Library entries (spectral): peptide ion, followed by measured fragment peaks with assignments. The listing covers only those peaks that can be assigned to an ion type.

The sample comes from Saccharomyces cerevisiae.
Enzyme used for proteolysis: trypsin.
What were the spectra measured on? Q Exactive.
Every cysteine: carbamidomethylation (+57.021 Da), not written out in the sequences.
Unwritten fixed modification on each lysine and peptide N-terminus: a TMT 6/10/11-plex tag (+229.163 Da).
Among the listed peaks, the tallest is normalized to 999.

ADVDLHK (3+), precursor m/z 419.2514
110.071	999	imm(H)
223.156	38	internal LH-CO
230.171	715	cleaved tag
251.151	40	internal LH
257.172	620	y2++
273.213	38	a1
301.208	63	b1
313.714	30	y3++
359.249	39	y1-NH3
376.276	813	y1
416.235	411	b2
487.308	58	a3
513.336	231	y2
515.304	109	b3
630.331	745	b4
715.422	27	a5
743.414	68	b5
P(correct): 98%

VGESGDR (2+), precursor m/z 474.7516
112.087	158	imm(R-NH3)
157.109	31	y1-H2O
158.093	243	y1-NH3
175.119	961	y1
230.171	999	cleaved tag
260.088	58	internal SGD
273.120	94	y2-NH3
274.104	31	internal GES
290.147	33	y2
301.244	175	a1
329.239	197	b1
330.141	89	y3-NH3
347.167	41	y3
386.261	130	b2
417.173	89	y4-NH3
434.200	282	y4
465.747	62	precursor-H2O++
487.309	156	a3
515.303	282	b3
574.341	56	a4
584.325	44	b4-H2O
602.336	152	b4
603.238	79	y6-NH3
620.265	281	y6
659.357	125	b5
774.388	272	b6
P(correct): 99%

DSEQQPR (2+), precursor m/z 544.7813
112.087	133	imm(R-NH3)
158.093	329	y1-NH3
175.119	211	y1
217.082	156	internal SE
230.171	438	cleaved tag
255.146	865	y2-NH3
272.173	312	y2
345.140	161	internal SEQ
345.198	382	b1
432.231	208	b2
528.290	274	y4
533.277	282	a3
561.273	999	b3
661.336	284	a4
689.332	581	b4
744.364	860	y6
789.394	404	a5
817.389	409	b5
P(correct): 99%

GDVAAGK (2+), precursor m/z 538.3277
230.171	999	cleaved tag
259.197	49	a1
287.192	97	b1
376.276	250	y1
402.219	851	b2
433.298	299	y2
473.293	141	a3
501.288	332	b3
504.335	305	y3
529.326	34	precursor-H2O++
529.819	28	precursor-NH3++
544.330	89	a4
572.325	444	b4
575.372	310	y4
615.371	71	a5
643.362	282	b5
672.385	21	a6
674.441	304	y5
700.383	152	b6
789.469	76	y6
P(correct): 99%

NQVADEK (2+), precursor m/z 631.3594
230.171	999	cleaved tag
316.218	53	a1
344.214	170	b1
376.276	180	y1
444.277	80	a2
472.272	186	b2
505.320	178	y2
543.347	43	a3
571.343	52	b3
620.348	50	y3
691.381	59	y4
757.406	55	b5
P(correct): 99%